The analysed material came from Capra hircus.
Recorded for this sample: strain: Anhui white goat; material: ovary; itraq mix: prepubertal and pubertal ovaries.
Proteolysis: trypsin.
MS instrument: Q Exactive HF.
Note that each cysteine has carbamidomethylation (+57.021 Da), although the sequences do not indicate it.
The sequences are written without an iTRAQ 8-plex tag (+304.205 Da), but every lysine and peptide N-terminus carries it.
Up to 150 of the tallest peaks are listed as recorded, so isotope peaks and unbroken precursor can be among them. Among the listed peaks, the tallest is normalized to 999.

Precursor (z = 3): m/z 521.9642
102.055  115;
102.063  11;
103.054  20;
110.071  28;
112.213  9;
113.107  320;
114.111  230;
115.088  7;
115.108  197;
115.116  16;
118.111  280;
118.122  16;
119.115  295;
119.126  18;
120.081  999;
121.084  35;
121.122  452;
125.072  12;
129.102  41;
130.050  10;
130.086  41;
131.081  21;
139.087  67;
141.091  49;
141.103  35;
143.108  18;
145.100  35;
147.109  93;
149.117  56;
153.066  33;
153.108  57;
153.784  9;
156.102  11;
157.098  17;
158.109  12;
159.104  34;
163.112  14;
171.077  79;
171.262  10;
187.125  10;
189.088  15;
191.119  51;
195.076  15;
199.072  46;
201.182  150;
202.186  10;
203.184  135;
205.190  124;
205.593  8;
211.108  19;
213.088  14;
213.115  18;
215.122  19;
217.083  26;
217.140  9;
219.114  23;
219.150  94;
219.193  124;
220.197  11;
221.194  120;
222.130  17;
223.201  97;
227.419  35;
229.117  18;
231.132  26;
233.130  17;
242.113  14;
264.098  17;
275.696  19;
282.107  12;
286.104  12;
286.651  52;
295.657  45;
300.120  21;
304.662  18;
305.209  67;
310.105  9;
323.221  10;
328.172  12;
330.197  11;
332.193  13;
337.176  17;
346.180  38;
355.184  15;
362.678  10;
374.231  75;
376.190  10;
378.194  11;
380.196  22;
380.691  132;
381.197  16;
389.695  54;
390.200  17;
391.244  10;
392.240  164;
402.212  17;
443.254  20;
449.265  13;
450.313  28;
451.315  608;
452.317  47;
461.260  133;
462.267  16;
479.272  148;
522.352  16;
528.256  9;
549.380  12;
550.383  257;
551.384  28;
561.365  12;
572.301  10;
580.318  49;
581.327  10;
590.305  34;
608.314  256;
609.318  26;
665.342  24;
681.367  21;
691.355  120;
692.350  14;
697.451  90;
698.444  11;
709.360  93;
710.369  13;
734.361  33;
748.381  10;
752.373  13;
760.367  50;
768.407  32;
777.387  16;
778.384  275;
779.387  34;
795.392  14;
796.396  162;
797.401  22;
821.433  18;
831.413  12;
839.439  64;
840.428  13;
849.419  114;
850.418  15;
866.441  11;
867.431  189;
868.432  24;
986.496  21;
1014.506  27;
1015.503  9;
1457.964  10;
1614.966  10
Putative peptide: SSETSAFVK (prob. 99%)
Modified residues: only the fixed ones
Chemical formula: C55[13C]14H114N16[15N]2O22
Monoisotopic mass: 1562.8765 Da
Matched intensity: 55%
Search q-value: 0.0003
Observed mass: 1562.871 Da
Stretches of unproven order: none
What each peak is:
| m/z | ion |
|---|---|
| 102.055 | immonium E |
| 113.107 | tag reporter |
| 114.111 | tag reporter |
| 115.108 | tag reporter |
| 115.116 | tag reporter |
| 118.111 | tag reporter |
| 118.122 | tag reporter |
| 119.115 | tag reporter |
| 121.122 | tag reporter |
| 275.696 | y2++ |
| 305.209 | cleaved tag |
| 392.240 | b1 |
| 451.315 | y1 |
| 452.317 | y1 13C |
| 461.260 | b2-H2O |
| 462.267 | b2-H2O 13C |
| 479.272 | b2 |
| 550.383 | y2 |
| 551.384 | y2 13C |
| 580.318 | a3 |
| 581.327 | a3 13C |
| 590.305 | b3-H2O |
| 608.314 | b3 |
| 609.318 | b3 13C |
| 681.367 | a4 |
| 691.355 | b4-H2O |
| 697.451 | y3 |
| 709.360 | b4 |
| 710.369 | b4 13C |
| 778.384 | b5-H2O |
| 779.387 | b5-H2O 13C |
| 796.396 | b5 |
| 797.401 | b5 13C |
| 839.439 | a6 |
| 849.419 | b6-H2O |
| 850.418 | b6-H2O 13C |
| 867.431 | b6 |
| 868.432 | b6 13C |
| 986.496 | a7 |
| 1014.506 | b7 |
| 1015.503 | b7 13C |